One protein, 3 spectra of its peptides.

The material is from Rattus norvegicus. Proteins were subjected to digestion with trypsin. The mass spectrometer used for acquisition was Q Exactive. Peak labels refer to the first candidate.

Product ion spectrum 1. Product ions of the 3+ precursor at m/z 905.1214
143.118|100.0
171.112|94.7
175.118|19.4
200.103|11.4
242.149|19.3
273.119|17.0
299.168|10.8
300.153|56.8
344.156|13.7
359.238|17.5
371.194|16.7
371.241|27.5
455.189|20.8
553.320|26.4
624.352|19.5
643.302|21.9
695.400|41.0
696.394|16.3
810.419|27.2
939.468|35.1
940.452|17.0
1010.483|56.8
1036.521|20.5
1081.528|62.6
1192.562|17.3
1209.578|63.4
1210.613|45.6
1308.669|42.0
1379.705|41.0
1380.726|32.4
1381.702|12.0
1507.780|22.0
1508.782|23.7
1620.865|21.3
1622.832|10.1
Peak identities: y1 at 175.118 | y3 at 359.238 | y5 at 553.320 | y6 at 624.352 | y7 at 695.400 | y8 at 810.419 | y9 at 939.468 | y10 at 1010.483 | y11 at 1081.528 | y12 at 1209.578 | y13 at 1308.669 | y14 at 1379.705 | y15 at 1507.780 | y16 at 1620.865 | b2 at 171.112 | b3 at 300.153 | b4 at 371.194 | b7 at 643.302 | y12-NH3 at 1192.562 | a2 at 143.118 | internal QA at 200.103 | internal LQ at 242.149 | internal ASN at 273.119 | internal QAV at 299.168 | internal ASNA at 344.156 | y15 M+1 at 1508.782
Putative peptide: AVEASNAYSSILQAVQAAEDAAGHALR (prob. 0.99)

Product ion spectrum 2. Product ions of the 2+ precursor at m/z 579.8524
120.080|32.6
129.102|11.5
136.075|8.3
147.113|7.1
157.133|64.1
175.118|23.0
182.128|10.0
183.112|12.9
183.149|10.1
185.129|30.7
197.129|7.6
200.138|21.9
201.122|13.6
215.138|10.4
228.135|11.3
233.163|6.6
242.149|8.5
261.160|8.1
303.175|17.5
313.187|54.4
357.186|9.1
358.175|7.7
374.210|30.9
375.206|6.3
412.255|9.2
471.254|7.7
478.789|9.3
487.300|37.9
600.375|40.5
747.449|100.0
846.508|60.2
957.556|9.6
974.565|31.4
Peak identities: y1 at 175.118 | y3 at 303.175 | y4 at 374.210 | y5 at 487.300 | y6 at 600.375 | y7 at 747.449 | y8 at 846.508 | y9 at 974.565 | b2 at 185.129 | b3 at 313.187 | b4 at 412.255 | y4-NH3 at 357.186 | y9-NH3 at 957.556 | a2 at 157.133 | internal QV-CO at 200.138 | internal QV at 228.135 | internal FL-CO at 233.163 | internal IQ at 242.149 | internal FL at 261.160 | immonium F at 120.080
Putative peptide: AIQVFLLAGAR (prob. 0.99)

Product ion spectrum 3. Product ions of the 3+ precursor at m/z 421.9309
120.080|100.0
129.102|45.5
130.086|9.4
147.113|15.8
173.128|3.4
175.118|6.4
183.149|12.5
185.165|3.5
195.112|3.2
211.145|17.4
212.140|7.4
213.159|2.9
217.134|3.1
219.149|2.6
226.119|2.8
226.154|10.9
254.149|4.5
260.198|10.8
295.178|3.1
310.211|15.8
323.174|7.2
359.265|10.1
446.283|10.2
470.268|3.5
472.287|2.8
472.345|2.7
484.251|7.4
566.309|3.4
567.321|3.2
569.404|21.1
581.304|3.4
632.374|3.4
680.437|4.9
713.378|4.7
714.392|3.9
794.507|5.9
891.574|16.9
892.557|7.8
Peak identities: y1 at 147.113 | y2 at 260.198 | y3 at 359.265 | y4 at 472.345 | y5 at 569.404 | y7 at 794.507 | y8 at 891.574 | y8 2+ at 446.283 | b4 at 470.268 | b5 at 567.321 | y1-H2O at 129.102 | y1-NH3 at 130.086 | y6-NH3 at 680.437 | a2 at 217.134 | internal PI-CO at 183.149 | internal IV-CO at 185.165 | internal PP at 195.112 | internal PI at 211.145 | internal IV at 213.159 | internal PQ at 226.119 | internal PK at 226.154 | internal PIV at 310.211 | internal PPQPIV at 632.374 | immonium F at 120.080
Putative peptide: FPKPPQPIVLK (prob. 0.99)

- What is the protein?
  Laminin subunit alpha-5 (Lama5, F1MAN8).